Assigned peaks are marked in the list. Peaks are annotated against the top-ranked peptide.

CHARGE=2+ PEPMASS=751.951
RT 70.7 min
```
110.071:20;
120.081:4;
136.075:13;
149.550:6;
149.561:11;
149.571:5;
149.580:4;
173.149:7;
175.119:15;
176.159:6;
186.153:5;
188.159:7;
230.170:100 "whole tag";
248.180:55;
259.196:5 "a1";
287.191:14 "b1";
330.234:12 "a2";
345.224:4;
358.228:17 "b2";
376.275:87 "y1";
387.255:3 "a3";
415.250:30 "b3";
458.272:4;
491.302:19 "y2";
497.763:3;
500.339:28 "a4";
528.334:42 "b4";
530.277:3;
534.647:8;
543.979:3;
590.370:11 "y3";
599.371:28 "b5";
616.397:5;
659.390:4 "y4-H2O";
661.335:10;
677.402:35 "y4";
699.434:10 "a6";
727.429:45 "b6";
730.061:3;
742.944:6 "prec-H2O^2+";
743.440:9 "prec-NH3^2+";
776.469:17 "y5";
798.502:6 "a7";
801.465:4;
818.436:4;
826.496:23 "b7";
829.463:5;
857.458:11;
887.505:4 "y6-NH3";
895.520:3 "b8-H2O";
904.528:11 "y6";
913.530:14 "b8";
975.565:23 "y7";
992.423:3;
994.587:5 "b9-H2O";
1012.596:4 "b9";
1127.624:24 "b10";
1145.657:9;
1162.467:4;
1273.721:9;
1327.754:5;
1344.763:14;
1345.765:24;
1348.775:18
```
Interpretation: (+229.16)-GAGIAQVSVDK(+229.16) - confident
Chemical formula: C60[13C]8H117N15[15N]2O20
Theoretical neutral mass: 1501.8870 Da
Cleavages seen: 10 of 10
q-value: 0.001
Order not fixed by the main ion series: none

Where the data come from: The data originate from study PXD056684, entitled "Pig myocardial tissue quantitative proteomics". Sample from Sus scrofa domesticus. Sample details: strain: Large White; material: myocardial tissue. Proteins were proteolysed with trypsin. Spectra from Orbitrap Fusion, fragmentation method HCD.